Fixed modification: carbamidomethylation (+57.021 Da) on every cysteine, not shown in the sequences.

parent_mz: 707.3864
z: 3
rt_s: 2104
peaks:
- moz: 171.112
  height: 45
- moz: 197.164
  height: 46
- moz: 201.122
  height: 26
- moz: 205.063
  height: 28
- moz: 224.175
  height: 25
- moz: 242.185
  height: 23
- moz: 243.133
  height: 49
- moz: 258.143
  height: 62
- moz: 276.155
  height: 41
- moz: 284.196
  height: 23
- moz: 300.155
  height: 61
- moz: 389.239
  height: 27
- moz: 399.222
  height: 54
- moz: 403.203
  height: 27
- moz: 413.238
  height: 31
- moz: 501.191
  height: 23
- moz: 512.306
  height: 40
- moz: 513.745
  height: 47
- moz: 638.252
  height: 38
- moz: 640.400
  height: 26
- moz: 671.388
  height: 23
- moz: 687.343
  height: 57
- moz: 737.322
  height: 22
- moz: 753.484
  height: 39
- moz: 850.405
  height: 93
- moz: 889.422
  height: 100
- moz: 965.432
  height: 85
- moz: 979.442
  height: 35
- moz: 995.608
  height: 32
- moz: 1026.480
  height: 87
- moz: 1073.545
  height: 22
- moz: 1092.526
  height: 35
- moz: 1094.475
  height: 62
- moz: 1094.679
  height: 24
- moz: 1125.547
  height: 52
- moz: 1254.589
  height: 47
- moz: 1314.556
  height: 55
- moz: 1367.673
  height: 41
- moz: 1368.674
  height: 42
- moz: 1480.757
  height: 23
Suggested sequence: KLGLEVLLEVHNQEELEK
Probability correct: 99%
Could also be: -
Mods: none
Elemental formula: C94H158N24O31
Error: -7.1 ppm
Intensity explained: 60%
Protein match: Indole-3-glycerol phosphate synthase (trpC, A5FA71)
Position in protein: 157-174
Taxon: Flavobacterium johnsoniae
Assignments:
m/z 889.422: y7
m/z 1026.480: y8
m/z 258.143: y2-H2O
m/z 300.155: int GLE
m/z 399.222: int GLEV
m/z 1125.547: y9
m/z 243.133: int LE
m/z 1254.589: y10
m/z 513.745: y8²⁺
m/z 171.112: int LG
m/z 1368.674: y11 isotope
m/z 276.155: y2
m/z 1367.673: y11
m/z 753.484: b7
m/z 995.608: b9
m/z 413.238: int LGLE
m/z 389.239: y3
m/z 640.400: b6
m/z 224.175: b2-H2O
m/z 1094.679: b10
m/z 1480.757: y12
m/z 242.185: b2
m/z 284.196: int LGL
m/z 501.191: int NQEE

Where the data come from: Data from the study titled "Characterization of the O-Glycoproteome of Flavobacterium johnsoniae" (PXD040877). Material from Flavobacterium johnsoniae UW101 was analysed. Sample conditions: strain: UW101; material: soluble fraction; extract: SDS-PAGE gel bands, trypsin digest. Protease for the digest: trypsin. Spectrometer: Orbitrap Fusion Lumos.